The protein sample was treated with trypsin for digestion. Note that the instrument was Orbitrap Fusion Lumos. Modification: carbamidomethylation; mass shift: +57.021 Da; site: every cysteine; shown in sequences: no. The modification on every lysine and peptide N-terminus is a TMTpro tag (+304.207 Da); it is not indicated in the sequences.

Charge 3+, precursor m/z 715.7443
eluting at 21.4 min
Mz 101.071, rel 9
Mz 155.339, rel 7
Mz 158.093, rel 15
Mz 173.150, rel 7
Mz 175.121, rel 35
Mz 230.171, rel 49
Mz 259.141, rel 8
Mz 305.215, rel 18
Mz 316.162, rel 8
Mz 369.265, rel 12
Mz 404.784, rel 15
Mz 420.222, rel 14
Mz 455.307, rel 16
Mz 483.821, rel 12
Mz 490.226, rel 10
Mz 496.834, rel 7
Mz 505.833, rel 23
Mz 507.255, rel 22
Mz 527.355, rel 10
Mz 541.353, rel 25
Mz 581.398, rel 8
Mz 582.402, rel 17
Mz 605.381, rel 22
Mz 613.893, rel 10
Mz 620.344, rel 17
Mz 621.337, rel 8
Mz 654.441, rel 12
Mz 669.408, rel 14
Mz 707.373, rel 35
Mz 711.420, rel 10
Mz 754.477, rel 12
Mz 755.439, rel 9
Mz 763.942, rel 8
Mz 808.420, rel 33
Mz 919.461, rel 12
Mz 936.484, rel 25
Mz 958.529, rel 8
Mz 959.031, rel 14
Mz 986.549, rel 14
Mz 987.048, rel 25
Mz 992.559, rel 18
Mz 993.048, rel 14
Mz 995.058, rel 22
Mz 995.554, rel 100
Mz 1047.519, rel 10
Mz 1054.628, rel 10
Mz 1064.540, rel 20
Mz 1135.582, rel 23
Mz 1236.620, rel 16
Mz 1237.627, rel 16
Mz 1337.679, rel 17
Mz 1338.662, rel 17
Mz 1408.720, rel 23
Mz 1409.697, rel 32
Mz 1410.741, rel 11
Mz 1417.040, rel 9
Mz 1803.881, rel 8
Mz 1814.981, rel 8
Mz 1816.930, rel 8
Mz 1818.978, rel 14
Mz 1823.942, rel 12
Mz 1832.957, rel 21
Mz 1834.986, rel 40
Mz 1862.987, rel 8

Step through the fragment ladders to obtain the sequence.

Taking the precursor at m/z 715.7443 with its charge of 3+, we get a neutral mass of 2144.211 Da.

y ladder (C-terminus first), start = water + proton (19.018):
y1 175.121: +156.103 = R
y ion 420.222: +245.101 = maybe M + N; order not shown
y ion 507.255: +87.033 = S
y ion 620.344: +113.089 = L/I
y ion 707.373: +87.029 = S
y ion 808.420: +101.047 = T
y ion 936.484: +128.064 = Q
y ion 1064.540: +128.056 = Q
y ion 1135.582: +71.042 = A
y ion 1236.620: +101.038 = T
y ion 1337.679: +101.059 = T
y ion 1408.720: +71.041 = A
What remains between the final y ion and the whole peptide (MH+)? 736.50 = K(+304.21) with the terminal +304.21

From these steps alone: KATTAQQTSLS<gap 245.101>R. Each L may be isoleucine.

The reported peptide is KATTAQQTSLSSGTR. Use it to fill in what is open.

Gap 245.101 -> SGT (245.101)
Its calculated mass is 2144.205 Da, and the precursor gives 2144.211.

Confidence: 0.99
Fragment ions: 175.121 y1; 707.373 y7; 808.420 y8; 936.484 y9; 541.353 b5++; 1408.720 y14; 1135.582 y11; 505.833 b4++; 507.255 y5; 605.381 b6++; 1064.540 y10; 305.215 cleaved tag; 1337.679 y13; 620.344 y6; 1237.627 y12 isotope; 455.307 b3++; 1236.620 y12; 404.784 b2++; 158.093 y1-NH3; 669.408 b7++; 420.222 y4; 369.265 b1++; 919.461 y9-NH3; 1047.519 y10-NH3; 711.420 b8-NH3++; 490.226 y5-NH3; 101.071 imm. Q; 259.141 y2-NH3; 316.162 y3-NH3; 496.834 b4-H2O++